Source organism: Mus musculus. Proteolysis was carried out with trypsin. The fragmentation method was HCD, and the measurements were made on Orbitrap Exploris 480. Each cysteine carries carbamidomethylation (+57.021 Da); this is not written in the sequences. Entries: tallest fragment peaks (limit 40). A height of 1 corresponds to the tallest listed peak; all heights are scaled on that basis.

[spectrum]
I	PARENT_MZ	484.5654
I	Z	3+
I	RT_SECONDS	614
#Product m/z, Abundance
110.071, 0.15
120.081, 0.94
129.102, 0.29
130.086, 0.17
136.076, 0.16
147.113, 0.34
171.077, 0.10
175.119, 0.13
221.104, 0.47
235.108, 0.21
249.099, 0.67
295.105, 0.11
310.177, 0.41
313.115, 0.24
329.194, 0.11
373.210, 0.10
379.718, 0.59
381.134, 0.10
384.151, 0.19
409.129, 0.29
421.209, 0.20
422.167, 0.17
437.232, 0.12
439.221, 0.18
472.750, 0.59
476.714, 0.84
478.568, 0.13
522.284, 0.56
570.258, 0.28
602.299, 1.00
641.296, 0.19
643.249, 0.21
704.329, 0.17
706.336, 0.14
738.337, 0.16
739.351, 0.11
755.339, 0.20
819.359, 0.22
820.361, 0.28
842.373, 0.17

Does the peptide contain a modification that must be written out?
Yes, this peptide has cyclisation to pyroglutamate on the N-terminus.

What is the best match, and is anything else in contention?
[Gln->pyro-Glu]-QHCVADTATRPGR
Confidence: secure

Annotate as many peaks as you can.
110.071 -> immonium H, 175.119 -> y1, 221.104 -> a2, 249.099 -> b2, 329.194 -> y3, 379.718 -> y7^2, 381.134 -> a3, 409.129 -> b3, 437.232 -> y8^2, 472.750 -> y9^2, 522.284 -> y10^2, 602.299 -> y11^2

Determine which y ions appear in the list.
y1, y3, y7, y8, y9, y10 and y11.

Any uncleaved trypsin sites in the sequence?
No missed sites.

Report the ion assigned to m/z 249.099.
The signal at m/z 249.099 corresponds to b2, namely the first 2 residues (QH), charge 1+.